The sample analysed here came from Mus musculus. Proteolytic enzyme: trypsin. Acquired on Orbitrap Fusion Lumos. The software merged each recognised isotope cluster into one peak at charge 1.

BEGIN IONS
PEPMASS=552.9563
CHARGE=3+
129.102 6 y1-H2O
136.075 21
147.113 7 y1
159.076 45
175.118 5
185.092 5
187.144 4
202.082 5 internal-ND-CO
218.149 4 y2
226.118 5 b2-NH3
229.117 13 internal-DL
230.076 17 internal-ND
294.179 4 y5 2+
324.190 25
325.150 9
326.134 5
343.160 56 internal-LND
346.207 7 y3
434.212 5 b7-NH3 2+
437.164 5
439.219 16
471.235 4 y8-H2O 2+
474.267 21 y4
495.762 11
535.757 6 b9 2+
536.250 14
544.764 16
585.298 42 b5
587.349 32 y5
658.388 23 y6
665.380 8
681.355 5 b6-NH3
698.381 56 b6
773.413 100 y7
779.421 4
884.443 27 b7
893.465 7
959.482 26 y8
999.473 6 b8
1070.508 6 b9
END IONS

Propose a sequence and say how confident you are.
NKLNDLE(cam)DALQQAK 90%

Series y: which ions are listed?
y1, y2, y3, y4, y5, y6, y7 and y8.